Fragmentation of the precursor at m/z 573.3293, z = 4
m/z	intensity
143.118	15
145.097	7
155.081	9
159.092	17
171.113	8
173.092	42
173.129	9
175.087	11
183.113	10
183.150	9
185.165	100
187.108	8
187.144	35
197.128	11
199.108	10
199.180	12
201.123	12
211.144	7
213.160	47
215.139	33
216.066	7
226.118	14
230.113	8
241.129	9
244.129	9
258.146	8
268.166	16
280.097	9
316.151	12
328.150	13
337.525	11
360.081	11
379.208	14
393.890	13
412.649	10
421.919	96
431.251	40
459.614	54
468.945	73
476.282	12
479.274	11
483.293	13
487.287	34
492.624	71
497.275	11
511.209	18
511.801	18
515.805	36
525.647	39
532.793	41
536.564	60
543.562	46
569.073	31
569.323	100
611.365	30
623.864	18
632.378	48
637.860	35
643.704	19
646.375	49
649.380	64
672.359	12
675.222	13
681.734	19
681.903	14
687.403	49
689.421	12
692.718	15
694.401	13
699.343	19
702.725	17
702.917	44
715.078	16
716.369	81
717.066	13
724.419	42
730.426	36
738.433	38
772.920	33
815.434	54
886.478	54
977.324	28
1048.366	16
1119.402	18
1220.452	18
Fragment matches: a2 at 183.113; y2-H2O at 230.113; y3-NH3 at 328.150; b8(3+) at 337.525; b6(2+) at 379.208; b11(3+) at 431.251; b12(3+) at 468.945; b13(3+) at 492.624; b8-NH3(2+) at 497.275; b14(3+) at 525.647; b9-NH3(2+) at 532.793; p-NH3(4+) at 569.073; b16(3+) at 611.365; b11-NH3(2+) at 637.860; b11(2+) at 646.375; b17(3+) at 649.380; b18(3+) at 681.734; b12-NH3(2+) at 694.401; y6-NH3 at 699.343; b12(2+) at 702.917; y6 at 716.369; b19(3+) at 724.419; b13(2+) at 738.433; y7 at 815.434; y8 at 886.478
Assignment: (pyro)-QVARYRPRAPIIAVTRNPQT - 0.99
Elemental formula: C101H168N34O27
Calculated monoisotopic mass: 2289.2818 Da
Precursor mass error: +2.7 ppm
Intensity explained: 39%
Bond coverage: 10 of 19
Source protein: Pyruvate kinase PKM (Pkm, P52480)
Protein positions: 440-459
Taxon: Mus musculus

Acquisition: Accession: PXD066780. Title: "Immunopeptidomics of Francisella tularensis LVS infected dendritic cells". No digest: the peptides were measured without adding a protease. Tandem mass spectra were obtained on Q Exactive.